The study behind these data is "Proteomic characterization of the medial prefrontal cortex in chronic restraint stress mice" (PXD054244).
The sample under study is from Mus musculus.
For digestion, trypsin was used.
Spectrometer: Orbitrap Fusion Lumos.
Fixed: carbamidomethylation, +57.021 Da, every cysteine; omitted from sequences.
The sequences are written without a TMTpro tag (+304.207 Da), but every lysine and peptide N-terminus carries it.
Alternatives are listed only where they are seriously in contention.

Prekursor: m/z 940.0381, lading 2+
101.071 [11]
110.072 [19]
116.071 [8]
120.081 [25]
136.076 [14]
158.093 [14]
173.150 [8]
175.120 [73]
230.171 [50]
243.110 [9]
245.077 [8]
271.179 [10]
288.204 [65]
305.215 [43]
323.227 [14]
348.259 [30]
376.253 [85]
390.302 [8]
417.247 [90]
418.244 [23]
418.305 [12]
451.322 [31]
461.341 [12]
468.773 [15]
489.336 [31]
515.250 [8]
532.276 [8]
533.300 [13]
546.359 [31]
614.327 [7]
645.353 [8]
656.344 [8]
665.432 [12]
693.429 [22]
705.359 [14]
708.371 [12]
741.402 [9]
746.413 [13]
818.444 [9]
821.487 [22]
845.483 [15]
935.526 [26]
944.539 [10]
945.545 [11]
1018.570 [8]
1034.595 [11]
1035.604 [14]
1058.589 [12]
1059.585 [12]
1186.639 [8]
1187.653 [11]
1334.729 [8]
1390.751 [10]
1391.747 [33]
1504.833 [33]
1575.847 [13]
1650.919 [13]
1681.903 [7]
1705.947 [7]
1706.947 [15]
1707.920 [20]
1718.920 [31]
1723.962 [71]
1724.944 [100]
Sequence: ALGFQNVVTIDELR [99%]
Calculated monoisotopic mass: 1878.0536 Da
Precursor mass error: +4.3 ppm
Matched intensity: 53%
Cleavages seen: 13 of 13
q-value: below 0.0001
Protein: Haloacid dehalogenase-like hydrolase domain-containing 5 (Hdhd5, Q91WM2)
Observed mass: 1878.062 Da
Stretches of unproven order: none
Peaks accounted for: 175.120 = y_1 | 288.204 = y_2 | 417.247 = y_3 | 532.276 = y_4 | 645.353 = y_5 | 746.413 = y_6 | 845.483 = y_7 | 944.539 = y_8 | 1058.589 = y_9 | 1186.639 = y_10 | 1390.751 = y_12 | 376.253 = b_1 | 489.336 = b_2 | 546.359 = b_3 | 693.429 = b_4 | 821.487 = b_5 | 935.526 = b_6 | 1034.595 = b_7 | 158.093 = y_1-NH3 | 271.179 = y_2-NH3 | 515.250 = y_4-NH3 | 348.259 = a_1 | 461.341 = a_2 | 665.432 = a_4 | 243.110 = int. QN | 245.077 = int. DE | 101.071 = Q immonium | 120.081 = F immonium | 305.215 = whole tag | 945.545 = y_8 13C | 1059.585 = y_9 13C